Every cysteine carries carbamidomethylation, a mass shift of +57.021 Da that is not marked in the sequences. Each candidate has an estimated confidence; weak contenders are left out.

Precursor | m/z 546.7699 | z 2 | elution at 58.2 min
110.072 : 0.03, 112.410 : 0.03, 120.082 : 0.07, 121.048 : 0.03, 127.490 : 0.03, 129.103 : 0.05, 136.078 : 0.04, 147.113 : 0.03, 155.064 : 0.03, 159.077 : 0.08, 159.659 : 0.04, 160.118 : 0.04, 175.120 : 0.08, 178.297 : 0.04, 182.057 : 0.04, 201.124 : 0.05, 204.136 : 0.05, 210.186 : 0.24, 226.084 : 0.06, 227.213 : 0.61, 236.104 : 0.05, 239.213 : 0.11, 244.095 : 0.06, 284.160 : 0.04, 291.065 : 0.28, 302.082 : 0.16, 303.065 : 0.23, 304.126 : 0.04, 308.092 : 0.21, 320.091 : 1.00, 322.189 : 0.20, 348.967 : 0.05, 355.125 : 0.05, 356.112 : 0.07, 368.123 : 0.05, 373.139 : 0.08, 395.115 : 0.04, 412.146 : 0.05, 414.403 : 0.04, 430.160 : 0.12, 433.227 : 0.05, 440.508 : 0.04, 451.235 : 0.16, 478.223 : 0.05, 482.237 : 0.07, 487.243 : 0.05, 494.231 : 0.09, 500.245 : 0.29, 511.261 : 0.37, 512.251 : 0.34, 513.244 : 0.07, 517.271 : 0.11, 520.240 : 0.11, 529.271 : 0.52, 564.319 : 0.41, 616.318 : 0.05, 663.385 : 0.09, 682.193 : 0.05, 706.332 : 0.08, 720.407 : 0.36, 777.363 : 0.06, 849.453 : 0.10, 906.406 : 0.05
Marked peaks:
175.120 → y1
322.189 → y2
451.235 → y3
564.319 → y4
663.385 → y5
720.407 → y6
849.453 → y7
244.095 → b2
373.139 → b3
430.160 → b4
433.227 → y3-H2O
226.084 → b2-H2O
355.125 → b3-H2O
356.112 → b3-NH3
412.146 → b4-H2O
120.082 → Imm-F
Interpretation: [+27.9949]-TNEGVIEFR 85%; or something else 15%
PTMs: formylation on the N-terminus
Molecular formula: C47H73N13O17
Calculated mass: 1091.5247 Da
Mass error: +0.5 ppm
Matched intensity: 25%
Backbone bonds with an ion: 7 of 8
Protein match: Serine/arginine-rich splicing factor 6 (SRSF6, Q13247)
Position in protein: 146-154
Organism: Homo sapiens
Neutral mass: 1091.525 Da
Order not shown by the fragments: T1-N2

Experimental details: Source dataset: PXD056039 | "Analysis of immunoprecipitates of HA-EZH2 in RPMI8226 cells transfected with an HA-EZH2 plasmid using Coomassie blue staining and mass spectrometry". Taxon: Homo sapiens. The study seeks proteins that interact with EZH2 in the multiple myeloma cell line RPMI8226. Cells transfected with HA-tagged EZH2 were immunoprecipitated with an anti-HA antibody, the precipitate separated by SDS-PAGE, and stained bands analysed by LC-MS/MS; the two runs appear to be search results for bands containing EZH2 and AP2alpha. Sample details: strain: RPMI8226; material: myeloma cell line immunoprecipitate; genotype: transfected with HA-EZH2 plasmid; treatment: anti-HA immunoprecipitation (bait HA-EZH2); extract: anti-HA immunoprecipitate, SDS-PAGE gel band, trypsin digest. The digestion used trypsin. Instrument and fragmentation method: LTQ Orbitrap, HCD.